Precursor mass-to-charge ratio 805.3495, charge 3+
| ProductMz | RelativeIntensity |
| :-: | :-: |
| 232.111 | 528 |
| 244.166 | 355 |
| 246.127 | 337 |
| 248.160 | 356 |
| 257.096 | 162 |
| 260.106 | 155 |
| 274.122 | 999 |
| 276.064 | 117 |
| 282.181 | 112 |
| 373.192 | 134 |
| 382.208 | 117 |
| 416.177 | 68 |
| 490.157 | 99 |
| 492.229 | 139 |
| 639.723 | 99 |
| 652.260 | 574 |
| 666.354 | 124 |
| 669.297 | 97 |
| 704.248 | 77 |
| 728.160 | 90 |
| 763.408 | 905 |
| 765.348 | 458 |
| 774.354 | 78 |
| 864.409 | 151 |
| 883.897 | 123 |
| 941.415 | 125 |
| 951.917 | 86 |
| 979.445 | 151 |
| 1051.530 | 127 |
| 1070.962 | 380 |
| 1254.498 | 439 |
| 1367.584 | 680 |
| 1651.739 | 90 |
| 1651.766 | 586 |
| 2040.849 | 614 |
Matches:
1. IC(+57.02)VC(+57.02)DN(+0.98)GKVLC(+57.02)DDVIC(+57.02)DETK 0.95
Share of listed intensity explained: 68%
Protein match: Collagen alpha-1(I) chain (COL1A1, P02452)
Ion assignments:
b2 274.122
y11 1367.584
y14 1651.766
y5 652.260
internal C(+57.02)V-CO 232.111
y6 765.348
y10 1254.498
y18 2+ 1070.962
y2 248.160
a2 246.127
internal C(+57.02)V 260.106
y7 864.409
y8 979.445
y4 492.229
b3 373.192
y16 2+ 941.415
y15 2+ 883.897
internal C(+57.02)D 276.064
internal VC(+57.02)DN(+0.98) 490.157
internal DN(+0.98)GK 416.177

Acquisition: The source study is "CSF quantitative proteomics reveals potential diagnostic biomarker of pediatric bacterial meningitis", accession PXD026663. Origin (species): Homo sapiens. Sample details: material: cerebrospinal fluid. Enzyme: trypsin. The instrument was Q Exactive. Fragments with a clear isotope pattern were recalculated as singly charged ions.